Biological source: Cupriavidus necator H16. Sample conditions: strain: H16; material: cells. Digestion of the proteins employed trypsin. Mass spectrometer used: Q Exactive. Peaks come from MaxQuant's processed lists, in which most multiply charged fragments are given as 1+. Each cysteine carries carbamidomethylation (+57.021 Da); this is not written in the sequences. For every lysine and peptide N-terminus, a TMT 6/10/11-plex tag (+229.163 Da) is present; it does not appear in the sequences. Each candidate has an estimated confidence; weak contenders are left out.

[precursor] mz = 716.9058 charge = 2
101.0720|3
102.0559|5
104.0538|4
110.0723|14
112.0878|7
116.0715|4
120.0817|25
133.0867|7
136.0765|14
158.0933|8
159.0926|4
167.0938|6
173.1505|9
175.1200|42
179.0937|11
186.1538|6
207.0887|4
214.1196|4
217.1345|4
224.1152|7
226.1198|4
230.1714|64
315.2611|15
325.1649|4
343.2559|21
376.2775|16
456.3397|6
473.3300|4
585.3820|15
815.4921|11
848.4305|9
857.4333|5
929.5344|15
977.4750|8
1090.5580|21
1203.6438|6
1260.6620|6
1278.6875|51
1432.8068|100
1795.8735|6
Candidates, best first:
1) ILEMVNVTER (0.99)
Matched intensity: 61%
Bond coverage: 6 of 9
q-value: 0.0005
Protein: Lon protease (lon, Q0KBK2)
Residues: 187-196
Order taken from the database: M4-V5, V7-E9
Explained peaks: 102.0559 (immonium E); 104.0538 (immonium M); 112.0878 (immonium R-NH3); 158.0933 (y1-NH3); 175.1200 (y1); 230.1714 (whole tag); 315.2611 (a1); 343.2559 (b1); 456.3397 (b2); 585.3820 (b3); 815.4921 (b5); 848.4305 (y7); 929.5344 (b6); 977.4750 (y8); 1090.5580 (y9); 1432.8068 (prec)